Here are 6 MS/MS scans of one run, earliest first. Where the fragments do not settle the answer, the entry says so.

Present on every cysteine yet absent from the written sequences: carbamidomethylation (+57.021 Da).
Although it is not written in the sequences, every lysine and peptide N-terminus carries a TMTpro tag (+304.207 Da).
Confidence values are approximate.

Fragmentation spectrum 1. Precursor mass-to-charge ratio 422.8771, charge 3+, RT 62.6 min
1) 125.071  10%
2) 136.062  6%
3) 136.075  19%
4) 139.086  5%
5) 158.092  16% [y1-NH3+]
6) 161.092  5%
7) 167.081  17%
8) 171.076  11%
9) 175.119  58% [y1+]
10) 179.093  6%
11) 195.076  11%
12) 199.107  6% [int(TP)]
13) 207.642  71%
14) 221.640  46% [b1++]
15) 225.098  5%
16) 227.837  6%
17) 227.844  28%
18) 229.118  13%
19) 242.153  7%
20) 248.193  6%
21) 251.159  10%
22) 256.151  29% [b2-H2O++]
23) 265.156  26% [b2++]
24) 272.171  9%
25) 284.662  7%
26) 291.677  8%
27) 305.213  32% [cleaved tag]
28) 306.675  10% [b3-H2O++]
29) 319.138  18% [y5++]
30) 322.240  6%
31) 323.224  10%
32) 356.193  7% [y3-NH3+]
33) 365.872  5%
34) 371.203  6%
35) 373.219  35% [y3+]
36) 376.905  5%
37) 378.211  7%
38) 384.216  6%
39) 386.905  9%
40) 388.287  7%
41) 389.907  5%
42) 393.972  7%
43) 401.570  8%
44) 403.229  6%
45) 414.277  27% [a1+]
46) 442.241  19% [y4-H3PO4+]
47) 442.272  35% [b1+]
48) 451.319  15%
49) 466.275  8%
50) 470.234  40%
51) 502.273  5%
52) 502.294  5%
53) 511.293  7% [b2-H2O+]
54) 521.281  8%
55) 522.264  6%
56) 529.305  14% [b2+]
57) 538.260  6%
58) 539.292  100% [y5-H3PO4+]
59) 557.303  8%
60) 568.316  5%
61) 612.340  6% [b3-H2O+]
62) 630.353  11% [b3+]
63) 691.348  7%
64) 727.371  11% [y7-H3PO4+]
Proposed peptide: HSTPS(ph)PTR, probability 95%
Elemental formula: C44[13C]7H85N14[15N]2O19P
Intensity explained: 53%
Bonds covered: 5 of 7
Protein match: E3 SUMO-protein ligase RanBP2 (RANBP2, P49792)
Order taken from the database: P4-S5, P6-T7

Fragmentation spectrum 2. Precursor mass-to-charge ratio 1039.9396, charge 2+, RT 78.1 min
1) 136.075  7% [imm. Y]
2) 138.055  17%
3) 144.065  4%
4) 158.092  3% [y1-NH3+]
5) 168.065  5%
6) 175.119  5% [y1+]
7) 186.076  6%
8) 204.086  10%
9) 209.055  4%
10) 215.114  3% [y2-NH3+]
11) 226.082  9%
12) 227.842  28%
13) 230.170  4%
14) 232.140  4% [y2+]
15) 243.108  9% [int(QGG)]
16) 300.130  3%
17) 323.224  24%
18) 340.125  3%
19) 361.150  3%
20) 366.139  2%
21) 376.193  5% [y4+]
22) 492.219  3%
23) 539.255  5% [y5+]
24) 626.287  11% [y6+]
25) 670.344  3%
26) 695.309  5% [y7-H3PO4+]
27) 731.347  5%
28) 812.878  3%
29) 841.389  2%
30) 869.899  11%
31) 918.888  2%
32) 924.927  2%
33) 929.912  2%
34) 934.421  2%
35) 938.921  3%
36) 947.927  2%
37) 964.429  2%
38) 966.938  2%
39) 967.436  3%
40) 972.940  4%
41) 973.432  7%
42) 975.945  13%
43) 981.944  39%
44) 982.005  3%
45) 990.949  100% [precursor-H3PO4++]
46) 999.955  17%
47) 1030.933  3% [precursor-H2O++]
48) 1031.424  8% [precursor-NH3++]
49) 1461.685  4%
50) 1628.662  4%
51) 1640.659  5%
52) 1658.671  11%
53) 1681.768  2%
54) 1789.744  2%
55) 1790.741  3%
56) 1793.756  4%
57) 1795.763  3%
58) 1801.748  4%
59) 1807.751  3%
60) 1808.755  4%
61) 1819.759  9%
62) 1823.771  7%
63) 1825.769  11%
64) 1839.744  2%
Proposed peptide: NQGGYGGSSSSS(ph)SYGSGR, probability 55%; or NQGGYGGS(ph)SSSSSYGSGR, probability 10%; or NQGGYGGSS(ph)SSSSYGSGR, probability 5%; or NQGGYGGSSSS(ph)SSYGSGR, probability 5%; or something else, probability 25%
The doubt is over which residue is modified.

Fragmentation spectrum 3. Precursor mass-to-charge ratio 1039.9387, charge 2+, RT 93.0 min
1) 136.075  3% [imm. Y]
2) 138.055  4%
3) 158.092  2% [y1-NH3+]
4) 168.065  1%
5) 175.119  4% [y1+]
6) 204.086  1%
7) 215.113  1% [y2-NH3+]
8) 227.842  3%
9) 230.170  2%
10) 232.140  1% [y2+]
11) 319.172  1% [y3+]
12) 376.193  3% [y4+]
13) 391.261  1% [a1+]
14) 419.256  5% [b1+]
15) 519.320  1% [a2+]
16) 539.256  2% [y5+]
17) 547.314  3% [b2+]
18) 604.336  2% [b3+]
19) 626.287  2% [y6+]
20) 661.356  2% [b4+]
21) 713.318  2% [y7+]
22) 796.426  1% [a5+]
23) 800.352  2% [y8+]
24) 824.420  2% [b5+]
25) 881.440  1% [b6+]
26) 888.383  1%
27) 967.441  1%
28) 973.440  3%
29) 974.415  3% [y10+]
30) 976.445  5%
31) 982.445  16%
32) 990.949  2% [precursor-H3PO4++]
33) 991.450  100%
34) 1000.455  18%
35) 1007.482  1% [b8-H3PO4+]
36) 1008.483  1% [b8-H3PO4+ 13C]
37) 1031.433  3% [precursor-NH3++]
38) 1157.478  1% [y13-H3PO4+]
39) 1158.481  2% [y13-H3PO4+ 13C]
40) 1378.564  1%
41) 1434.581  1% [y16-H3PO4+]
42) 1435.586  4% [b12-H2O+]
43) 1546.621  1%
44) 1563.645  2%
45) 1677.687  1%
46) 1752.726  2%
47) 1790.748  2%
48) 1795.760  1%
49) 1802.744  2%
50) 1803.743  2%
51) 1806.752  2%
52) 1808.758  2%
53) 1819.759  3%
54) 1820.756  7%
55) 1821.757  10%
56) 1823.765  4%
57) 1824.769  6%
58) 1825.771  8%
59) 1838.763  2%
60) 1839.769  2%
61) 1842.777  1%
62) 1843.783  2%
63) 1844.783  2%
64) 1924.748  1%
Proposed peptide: NQGGYGGS(ph)SSSSSYGSGR, probability 95%
Elemental formula: C74[13C]7H125N24[15N]2O36P
Intensity explained: 21%
Bonds covered: 15 of 17
Order taken from the database: G7-S8

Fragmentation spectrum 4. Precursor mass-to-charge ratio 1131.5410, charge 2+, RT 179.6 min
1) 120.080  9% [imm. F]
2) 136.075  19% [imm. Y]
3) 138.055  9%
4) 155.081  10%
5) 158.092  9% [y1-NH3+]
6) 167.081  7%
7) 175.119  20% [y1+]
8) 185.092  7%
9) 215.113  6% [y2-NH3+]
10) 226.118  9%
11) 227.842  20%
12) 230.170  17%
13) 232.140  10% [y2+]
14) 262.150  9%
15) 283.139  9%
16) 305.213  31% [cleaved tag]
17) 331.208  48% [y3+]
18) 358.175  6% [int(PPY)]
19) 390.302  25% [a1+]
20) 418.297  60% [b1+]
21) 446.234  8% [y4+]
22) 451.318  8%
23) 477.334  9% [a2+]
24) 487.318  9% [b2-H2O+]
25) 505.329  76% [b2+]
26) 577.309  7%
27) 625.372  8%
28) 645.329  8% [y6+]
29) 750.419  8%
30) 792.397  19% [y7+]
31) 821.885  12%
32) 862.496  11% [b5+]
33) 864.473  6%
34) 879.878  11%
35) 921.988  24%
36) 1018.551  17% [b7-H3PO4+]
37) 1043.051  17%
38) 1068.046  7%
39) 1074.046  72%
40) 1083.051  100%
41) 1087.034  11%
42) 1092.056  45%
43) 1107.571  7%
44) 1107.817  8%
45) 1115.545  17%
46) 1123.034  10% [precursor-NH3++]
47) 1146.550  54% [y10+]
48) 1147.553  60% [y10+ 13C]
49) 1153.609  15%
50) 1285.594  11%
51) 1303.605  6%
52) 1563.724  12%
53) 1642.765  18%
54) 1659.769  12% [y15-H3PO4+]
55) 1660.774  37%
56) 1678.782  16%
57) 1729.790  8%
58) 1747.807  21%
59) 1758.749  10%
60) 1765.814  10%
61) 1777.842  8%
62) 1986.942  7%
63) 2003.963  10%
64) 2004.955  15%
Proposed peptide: LSPPYSS(ph)PQEFAQDVGR, probability 80%; or LSPPYS(ph)SPQEFAQDVGR, probability 15%
The doubt is over which residue is modified.
Protein match: Transcription intermediary factor 1-beta (TRIM28, Q13263)

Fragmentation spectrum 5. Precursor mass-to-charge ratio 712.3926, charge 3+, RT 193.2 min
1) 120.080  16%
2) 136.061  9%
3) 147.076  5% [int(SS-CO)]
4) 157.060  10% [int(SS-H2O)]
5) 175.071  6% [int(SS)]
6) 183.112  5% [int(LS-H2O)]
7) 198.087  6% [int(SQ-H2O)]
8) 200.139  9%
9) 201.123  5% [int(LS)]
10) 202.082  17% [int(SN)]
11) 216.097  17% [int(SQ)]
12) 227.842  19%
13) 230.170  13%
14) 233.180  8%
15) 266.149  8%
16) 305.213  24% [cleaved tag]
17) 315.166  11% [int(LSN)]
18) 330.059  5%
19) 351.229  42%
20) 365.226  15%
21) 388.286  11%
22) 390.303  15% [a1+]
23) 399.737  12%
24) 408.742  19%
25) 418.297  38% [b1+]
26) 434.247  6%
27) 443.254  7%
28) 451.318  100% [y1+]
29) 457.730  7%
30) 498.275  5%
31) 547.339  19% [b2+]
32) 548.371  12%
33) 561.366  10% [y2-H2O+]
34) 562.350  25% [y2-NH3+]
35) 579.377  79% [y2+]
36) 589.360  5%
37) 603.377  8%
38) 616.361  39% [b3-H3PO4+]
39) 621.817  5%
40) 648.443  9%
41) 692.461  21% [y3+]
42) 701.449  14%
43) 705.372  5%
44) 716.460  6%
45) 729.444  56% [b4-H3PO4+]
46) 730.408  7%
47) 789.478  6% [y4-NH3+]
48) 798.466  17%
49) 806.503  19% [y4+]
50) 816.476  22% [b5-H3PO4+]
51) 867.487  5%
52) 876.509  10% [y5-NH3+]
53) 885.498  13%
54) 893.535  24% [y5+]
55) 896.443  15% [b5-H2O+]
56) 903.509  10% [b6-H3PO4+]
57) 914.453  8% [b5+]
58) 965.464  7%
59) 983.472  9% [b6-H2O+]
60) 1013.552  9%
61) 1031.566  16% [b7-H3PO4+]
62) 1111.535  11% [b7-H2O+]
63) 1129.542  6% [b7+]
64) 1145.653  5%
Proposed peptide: IES(ph)LSSQLSNLQK, probability 99%
Elemental formula: C77[13C]14H158N19[15N]4O32P
Intensity explained: 66%
Bonds covered: 9 of 12
Protein match: Lamin-B1 (LMNB1, P20700)
Order taken from the database: S3-S5, S6-Q7

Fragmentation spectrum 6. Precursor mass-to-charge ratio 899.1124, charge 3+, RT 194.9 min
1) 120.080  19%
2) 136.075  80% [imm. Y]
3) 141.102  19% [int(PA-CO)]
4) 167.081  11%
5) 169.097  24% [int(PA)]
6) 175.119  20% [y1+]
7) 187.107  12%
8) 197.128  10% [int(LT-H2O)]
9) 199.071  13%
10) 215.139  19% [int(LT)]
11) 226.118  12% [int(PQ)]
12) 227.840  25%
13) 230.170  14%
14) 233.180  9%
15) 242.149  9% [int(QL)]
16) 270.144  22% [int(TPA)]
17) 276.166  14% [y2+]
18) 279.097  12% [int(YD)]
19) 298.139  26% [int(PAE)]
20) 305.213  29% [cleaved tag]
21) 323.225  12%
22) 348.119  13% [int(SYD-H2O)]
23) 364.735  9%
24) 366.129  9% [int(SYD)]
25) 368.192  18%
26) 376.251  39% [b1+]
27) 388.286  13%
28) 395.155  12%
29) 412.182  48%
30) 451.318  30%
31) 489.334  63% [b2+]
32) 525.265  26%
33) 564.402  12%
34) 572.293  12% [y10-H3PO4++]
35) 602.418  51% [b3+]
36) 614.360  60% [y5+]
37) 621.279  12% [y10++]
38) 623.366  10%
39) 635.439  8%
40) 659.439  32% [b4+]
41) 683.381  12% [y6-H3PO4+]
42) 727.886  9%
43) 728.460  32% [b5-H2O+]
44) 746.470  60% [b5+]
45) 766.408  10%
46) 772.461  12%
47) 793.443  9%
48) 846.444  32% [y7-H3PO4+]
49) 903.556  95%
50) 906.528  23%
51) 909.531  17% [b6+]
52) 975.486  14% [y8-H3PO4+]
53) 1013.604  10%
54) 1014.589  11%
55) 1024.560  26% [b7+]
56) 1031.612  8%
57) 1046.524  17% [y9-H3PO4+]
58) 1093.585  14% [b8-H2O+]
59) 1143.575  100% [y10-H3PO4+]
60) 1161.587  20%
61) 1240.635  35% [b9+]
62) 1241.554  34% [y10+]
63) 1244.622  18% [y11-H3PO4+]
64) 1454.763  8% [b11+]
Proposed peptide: AILGSYDSELTPAEYS(ph)PQLTR, probability 99%
Elemental formula: C110[13C]7H185N26[15N]2O42P
Intensity explained: 67%
Bonds covered: 12 of 20
Protein match: Mitotic spindle assembly checkpoint protein MAD1 (MAD1L1, Q9Y6D9)
Order taken from the database: S8-E9, L10-T11, P12-S16, P17-L19

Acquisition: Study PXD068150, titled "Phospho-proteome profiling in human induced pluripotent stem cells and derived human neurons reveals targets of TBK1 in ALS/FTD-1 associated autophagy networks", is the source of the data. The sample was prepared from Homo sapiens. Sample conditions: method: TMTpro 18-plex, Orbitrap HCD MS2. Cleavage enzyme: trypsin. For these spectra the fragmentation method was HCD.